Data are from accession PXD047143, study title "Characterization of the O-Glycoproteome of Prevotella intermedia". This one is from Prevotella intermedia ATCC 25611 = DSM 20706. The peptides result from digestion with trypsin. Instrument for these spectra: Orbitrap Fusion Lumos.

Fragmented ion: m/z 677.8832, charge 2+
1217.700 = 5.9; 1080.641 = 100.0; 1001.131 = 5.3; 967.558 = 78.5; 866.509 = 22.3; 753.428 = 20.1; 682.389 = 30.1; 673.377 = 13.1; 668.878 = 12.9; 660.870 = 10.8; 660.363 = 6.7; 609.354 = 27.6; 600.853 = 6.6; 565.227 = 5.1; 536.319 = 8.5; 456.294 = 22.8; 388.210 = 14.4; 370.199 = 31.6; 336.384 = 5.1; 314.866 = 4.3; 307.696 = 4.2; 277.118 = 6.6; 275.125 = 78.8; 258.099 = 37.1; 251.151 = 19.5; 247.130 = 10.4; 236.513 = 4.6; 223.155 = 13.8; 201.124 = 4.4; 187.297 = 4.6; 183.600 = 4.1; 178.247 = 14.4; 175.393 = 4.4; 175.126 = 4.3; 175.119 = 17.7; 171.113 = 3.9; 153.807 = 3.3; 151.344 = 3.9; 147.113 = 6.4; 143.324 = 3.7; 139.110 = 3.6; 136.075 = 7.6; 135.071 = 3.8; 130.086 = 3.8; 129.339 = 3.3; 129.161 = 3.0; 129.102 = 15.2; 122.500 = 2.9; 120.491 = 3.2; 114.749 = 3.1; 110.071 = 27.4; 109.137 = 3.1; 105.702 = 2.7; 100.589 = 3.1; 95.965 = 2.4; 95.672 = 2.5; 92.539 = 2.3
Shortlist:
1. HHLTLAPEPAIR | 0.99
Modifications: none
Calculated monoisotopic mass: 1353.7517 Da
Precursor mass error: +0.1 ppm
Explained intensity: 71%
Bonds covered: 8 of 11
Observed mass: 1353.752 Da
Assigned peaks:
1217.700 = 5.9 y11; 1080.641 = 100.0 y10; 1001.131 = 5.3 none; 967.558 = 78.5 y9; 866.509 = 22.3 y8; 753.428 = 20.1 y7; 682.389 = 30.1 y6; 673.377 = 13.1 b6; 668.878 = 12.9 precursor-H2O^2; 660.870 = 10.8 none; 660.363 = 6.7 none; 609.354 = 27.6 y11^2; 600.853 = 6.6 none; 565.227 = 5.1 none; 536.319 = 8.5 none; 456.294 = 22.8 y4; 388.210 = 14.4 b3; 370.199 = 31.6 b3-H2O; 336.384 = 5.1 none; 314.866 = 4.3 none; 307.696 = 4.2 none; 277.118 = 6.6 none; 275.125 = 78.8 b2; 258.099 = 37.1 none; 251.151 = 19.5 internal HL; 247.130 = 10.4 a2; 236.513 = 4.6 none; 223.155 = 13.8 internal HL-CO; 201.124 = 4.4 none; 187.297 = 4.6 none; 183.600 = 4.1 none; 178.247 = 14.4 none; 175.393 = 4.4 none; 175.126 = 4.3 none; 175.119 = 17.7 y1; 171.113 = 3.9 none; 153.807 = 3.3 none; 151.344 = 3.9 none; 147.113 = 6.4 none; 143.324 = 3.7 none; 139.110 = 3.6 none; 136.075 = 7.6 none; 135.071 = 3.8 none; 130.086 = 3.8 none; 129.339 = 3.3 none; 129.161 = 3.0 none; 129.102 = 15.2 none; 122.500 = 2.9 none; 120.491 = 3.2 none; 114.749 = 3.1 none; 110.071 = 27.4 imm. H; 109.137 = 3.1 none; 105.702 = 2.7 none; 100.589 = 3.1 none; 95.965 = 2.4 none; 95.672 = 2.5 none; 92.539 = 2.3 none